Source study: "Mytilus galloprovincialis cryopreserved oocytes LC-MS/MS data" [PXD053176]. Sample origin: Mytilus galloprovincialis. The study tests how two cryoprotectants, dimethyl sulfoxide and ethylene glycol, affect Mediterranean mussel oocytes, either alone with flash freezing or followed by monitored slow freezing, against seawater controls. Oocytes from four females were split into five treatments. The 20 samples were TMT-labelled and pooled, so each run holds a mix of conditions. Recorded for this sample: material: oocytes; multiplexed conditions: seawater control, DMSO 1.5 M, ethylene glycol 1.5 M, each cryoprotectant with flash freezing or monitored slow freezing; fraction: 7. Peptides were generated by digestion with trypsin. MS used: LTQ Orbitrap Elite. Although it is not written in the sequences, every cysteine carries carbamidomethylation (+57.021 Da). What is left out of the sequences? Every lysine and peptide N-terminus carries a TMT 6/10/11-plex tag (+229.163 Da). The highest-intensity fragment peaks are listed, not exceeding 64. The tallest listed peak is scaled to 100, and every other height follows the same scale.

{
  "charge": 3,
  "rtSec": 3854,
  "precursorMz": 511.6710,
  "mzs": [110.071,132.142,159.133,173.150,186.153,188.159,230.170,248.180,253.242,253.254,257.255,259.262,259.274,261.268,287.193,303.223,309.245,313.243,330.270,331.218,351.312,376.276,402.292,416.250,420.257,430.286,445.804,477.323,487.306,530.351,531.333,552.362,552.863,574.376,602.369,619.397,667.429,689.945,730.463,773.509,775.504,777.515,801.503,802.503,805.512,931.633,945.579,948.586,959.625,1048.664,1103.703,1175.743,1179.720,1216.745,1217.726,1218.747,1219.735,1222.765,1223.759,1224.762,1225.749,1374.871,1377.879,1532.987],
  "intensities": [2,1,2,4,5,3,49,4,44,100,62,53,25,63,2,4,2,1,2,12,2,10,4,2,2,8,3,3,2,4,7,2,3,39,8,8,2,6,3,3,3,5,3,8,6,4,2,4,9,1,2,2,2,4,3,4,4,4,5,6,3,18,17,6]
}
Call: TVTAKPTK
Certainty: confident
Chemical formula: C61[13C]12H128N13[15N]3O18 | Matched intensity: 24% | Bonds covered: 7 of 7 | Source protein: 60S ribosomal protein L29 (MGAL_10B023675, A0A8B6ENI6) | Position in protein: 52-59 | Precursor neutral mass: 1531.991 Da
Fragment assignments: 230.170 whole tag, 303.223 a1+, 331.218 b1+, 376.276 y1+, 402.292 a2+, 430.286 b2+, 477.323 y2+, 531.333 b3+, 552.362 y6++, 574.376 y3+, 602.369 b4+, 931.633 y4+, 959.625 b5+, 1532.987 precursor+